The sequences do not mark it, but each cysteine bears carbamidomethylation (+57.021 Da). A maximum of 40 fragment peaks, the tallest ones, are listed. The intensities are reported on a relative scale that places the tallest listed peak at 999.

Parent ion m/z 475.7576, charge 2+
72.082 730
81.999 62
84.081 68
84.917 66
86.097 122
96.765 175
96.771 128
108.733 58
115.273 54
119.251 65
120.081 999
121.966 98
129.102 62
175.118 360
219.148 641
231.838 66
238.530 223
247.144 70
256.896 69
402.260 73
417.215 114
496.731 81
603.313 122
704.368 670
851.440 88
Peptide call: VFTNSNIR
Match confidence: fairly high
PTMs: none
Chemical formula: C41H67N13O13
Calculated monoisotopic mass: 949.4981 Da
Mass error: +2.6 ppm
Matched intensity: 74%
Neutral mass: 949.501 Da
Peak assignments:
72.082	Imm-V
86.097	Imm-L/I
120.081	Imm-F
175.118	y1
219.148	a2
247.144	b2
417.215	y7-H2O 2+
603.313	y5
704.368	y6
851.440	y7

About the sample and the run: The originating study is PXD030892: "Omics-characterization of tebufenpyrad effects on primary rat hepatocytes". Sample organism: Rattus norvegicus. Experimental condition: treatment: vehicle (DMSO); dose: 0 µM (1% DMSO); time: 24 h. Digestion enzyme: trypsin. Instrument for these spectra: Q Exactive.